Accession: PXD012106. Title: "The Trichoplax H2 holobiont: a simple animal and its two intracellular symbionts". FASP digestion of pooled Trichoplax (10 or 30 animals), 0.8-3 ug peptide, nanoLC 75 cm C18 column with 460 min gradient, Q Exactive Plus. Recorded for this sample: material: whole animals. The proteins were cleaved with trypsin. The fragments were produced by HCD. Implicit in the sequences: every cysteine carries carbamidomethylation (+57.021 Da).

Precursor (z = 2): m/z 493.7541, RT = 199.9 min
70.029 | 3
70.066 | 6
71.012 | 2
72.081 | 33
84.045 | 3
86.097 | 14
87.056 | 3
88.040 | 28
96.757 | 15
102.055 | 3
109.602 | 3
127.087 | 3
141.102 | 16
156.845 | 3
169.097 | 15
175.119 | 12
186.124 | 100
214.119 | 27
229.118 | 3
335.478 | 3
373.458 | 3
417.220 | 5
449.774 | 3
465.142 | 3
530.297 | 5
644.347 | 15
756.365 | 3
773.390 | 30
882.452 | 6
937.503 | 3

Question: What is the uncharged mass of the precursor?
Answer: It is 985.494 Da, since (m/z − 1.00728) × 2 gives that value.

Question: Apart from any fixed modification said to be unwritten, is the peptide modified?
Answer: No, none.

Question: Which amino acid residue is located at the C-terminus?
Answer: It is arginine (R).

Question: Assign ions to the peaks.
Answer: 175.119: y1 +R, 417.220: y3 +NQ, 644.347: y5 +NI, 773.390: y6 +E, 214.119: b2 +NV, 756.365: y6-NH3, 87.056: a1, 186.124: a2, 229.118: internal VE, 72.081: imm(V), 84.045: imm(E-H2O), 86.097: imm(L/I), 102.055: imm(E)

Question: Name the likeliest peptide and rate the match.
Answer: NVENINQR
Conf.: 99%
Runners-up: none

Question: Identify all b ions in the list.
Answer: b2.

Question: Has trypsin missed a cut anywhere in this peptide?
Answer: Missed cleavages: none.

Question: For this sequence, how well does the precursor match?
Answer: Calculated m/z: 493.7543; error: -0.5 ppm.

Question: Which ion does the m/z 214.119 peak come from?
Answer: m/z 214.119, ion b2, the first 2 residues (NV), charge 1+.